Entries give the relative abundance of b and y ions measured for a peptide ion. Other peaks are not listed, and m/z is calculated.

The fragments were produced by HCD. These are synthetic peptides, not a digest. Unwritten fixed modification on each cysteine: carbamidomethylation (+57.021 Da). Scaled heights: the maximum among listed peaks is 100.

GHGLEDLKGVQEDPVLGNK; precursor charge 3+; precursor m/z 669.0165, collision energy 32
147.113 11 y1
195.088 100 b2
252.109 28 b3
261.156 12 y2
318.177 35 y3
365.193 10 b4
431.261 35 y4
454.235 6 b9++
494.236 5 b5
500.259 9 y9++
503.769 3 b10++
530.330 3 y5
609.263 23 b6
627.382 90 y6
632.320 3 b12++
642.351 14 y12++
689.833 21 b13++
698.893 20 y13++
722.347 26 b7
738.360 9 b14++
742.409 11 y7
787.894 16 b15++
820.928 9 y15++
850.442 4 b8
871.452 18 y8
877.470 4 y16++
905.981 58 y17++
907.463 3 b9
999.511 20 y9
1006.532 3 b10
1098.579 9 y10
1155.600 44 y11
1283.695 3 y12

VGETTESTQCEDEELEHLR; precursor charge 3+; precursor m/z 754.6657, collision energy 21
157.097 36 b2
175.119 17 y1
286.140 42 b3
288.203 10 y2
387.187 31 b4
425.262 14 y3
463.241 10 y7++
488.235 12 b5
554.305 7 y4
617.278 9 b6
665.291 12 y10++
729.320 24 y11++
779.844 38 y12++
823.360 83 y13++
887.881 86 y14++
933.416 12 b9
938.405 100 y15++
988.929 80 y16++
1053.450 17 y17++
1081.961 72 y18++

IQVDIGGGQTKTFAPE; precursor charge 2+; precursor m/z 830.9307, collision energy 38
148.060 5 y1
242.150 68 b2
245.113 100 y2
316.150 6 y3
341.218 5 b3
456.245 15 b4
549.301 6 b11++
569.329 1 b5
683.372 2 b7
692.361 3 y6
710.359 2 y14++
757.404 1 b15++
774.389 1 y15++
793.409 1 y7
921.468 1 y8
1092.532 1 y11
1198.643 1 b12
1205.616 1 y12
1345.711 1 b13

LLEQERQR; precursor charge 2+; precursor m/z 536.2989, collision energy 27
175.119 58 y1
227.175 34 b2
303.178 15 y2
358.694 100 y5++
423.215 22 y6++
459.279 51 y3
613.319 21 b5
897.479 36 b7